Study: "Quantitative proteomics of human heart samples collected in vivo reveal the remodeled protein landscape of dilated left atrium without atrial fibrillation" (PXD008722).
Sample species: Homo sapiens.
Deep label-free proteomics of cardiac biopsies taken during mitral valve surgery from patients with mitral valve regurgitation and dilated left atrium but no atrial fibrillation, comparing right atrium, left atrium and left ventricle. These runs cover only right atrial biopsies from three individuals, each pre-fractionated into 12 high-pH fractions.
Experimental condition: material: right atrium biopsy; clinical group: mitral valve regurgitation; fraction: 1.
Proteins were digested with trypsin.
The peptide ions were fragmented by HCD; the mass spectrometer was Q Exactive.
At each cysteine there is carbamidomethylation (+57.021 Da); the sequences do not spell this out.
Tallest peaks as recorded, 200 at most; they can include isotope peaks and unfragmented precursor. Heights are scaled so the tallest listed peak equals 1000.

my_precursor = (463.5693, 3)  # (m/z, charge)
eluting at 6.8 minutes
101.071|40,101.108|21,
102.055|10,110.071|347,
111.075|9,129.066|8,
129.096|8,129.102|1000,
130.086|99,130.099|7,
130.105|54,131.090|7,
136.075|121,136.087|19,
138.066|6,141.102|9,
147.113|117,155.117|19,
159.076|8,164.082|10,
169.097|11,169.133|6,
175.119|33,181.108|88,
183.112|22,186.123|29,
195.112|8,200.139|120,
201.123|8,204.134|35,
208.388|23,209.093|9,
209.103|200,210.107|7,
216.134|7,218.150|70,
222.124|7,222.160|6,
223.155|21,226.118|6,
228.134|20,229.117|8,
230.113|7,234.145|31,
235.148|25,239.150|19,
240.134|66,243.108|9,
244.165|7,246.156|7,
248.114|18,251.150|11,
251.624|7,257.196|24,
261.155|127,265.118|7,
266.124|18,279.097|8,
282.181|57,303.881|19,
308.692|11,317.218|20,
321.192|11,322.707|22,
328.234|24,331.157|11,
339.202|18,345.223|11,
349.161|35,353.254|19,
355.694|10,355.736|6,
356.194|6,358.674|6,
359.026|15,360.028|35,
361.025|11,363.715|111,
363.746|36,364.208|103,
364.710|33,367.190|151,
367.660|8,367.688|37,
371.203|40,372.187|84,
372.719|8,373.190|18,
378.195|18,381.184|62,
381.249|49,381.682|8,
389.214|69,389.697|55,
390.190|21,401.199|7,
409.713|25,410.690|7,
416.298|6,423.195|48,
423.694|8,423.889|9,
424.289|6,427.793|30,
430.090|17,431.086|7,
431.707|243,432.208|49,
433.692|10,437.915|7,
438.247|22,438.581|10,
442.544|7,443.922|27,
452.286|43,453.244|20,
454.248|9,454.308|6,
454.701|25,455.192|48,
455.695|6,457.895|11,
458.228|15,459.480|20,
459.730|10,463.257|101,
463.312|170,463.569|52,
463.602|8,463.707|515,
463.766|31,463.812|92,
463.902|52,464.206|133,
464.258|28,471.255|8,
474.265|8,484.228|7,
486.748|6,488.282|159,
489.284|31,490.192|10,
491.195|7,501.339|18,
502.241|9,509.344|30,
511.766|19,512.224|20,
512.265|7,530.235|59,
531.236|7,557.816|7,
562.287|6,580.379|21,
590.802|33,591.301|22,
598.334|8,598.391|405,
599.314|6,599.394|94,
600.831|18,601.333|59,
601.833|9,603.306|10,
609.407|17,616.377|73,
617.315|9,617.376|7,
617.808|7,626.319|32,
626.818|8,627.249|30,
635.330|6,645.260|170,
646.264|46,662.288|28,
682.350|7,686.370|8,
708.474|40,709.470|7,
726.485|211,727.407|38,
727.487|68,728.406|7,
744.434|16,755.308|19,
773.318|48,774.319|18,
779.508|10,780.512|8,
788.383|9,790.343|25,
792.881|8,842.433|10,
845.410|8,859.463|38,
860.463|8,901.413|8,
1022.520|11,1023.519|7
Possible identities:
1) HAGTYDQKVQGGK: 99%
PTMs: none | Formula: C59H93N19O20 | Mass error: +1.2 ppm | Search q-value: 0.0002 | Source protein: Tubulin polymerization-promoting protein (TPPP, O94811) | Protein positions: 207-219 | Organism: Homo sapiens | Neutral mass: 1387.686 Da | Residues whose order the peaks leave open: none
Annotated peaks: y1-H2O = 129.10, H immonium = 110.07, b2 = 209.10, b6 = 645.26, y5 = 488.28, y3 = 261.16, Y immonium = 136.08, y1 = 147.11, y7-NH3++ = 364.21, y1-NH3 = 130.09, a2 = 181.11, y4-NH3 = 372.19, y6 = 616.38, y4 = 389.21, b5 = 530.24, y1-H2O iso1 = 130.11, parent+++ = 463.57, b7 = 773.32, b6 iso1 = 646.26, y4-H2O = 371.20, Q immonium = 101.07, y8 = 859.46, y7-NH3 = 727.41, y2 = 204.13, b4-H2O = 349.16, y11++ = 590.80, y7-NH3++ iso1 = 364.71, y12++ = 626.32, y5 iso1 = 489.28, b6-H2O = 627.25, y2-H2O = 186.12, y11++ iso1 = 591.30, K immonium = 101.11, b5-H2O = 512.22, y9++ = 511.77, b7-H2O = 755.31, b7 iso1 = 774.32, b3-H2O = 248.11, b3 = 266.12, y4-NH3 iso1 = 373.19, y7 = 744.43, parent-NH3+++ iso1 = 458.23, y6++ = 308.69, y9 = 1022.52, parent-NH3+++ = 457.90, y8-NH3 = 842.43, a5 = 502.24, y12-H2O++ = 617.32, int. QGG = 243.11, H immonium iso1 = 111.08, y4++ = 195.11, y12++ iso1 = 626.82, b8 = 901.41, y7++ = 372.72, y8 iso1 = 860.46, y5-NH3 = 471.26, y7-NH3 iso1 = 728.41, y9 iso1 = 1023.52, b5 iso1 = 531.24, b2 iso1 = 210.11, y6 iso1 = 617.38, y9++ iso1 = 512.27, int. AGT = 230.11, y12-NH3++ = 617.81, y1-NH3 iso1 = 131.09, y10++ = 562.29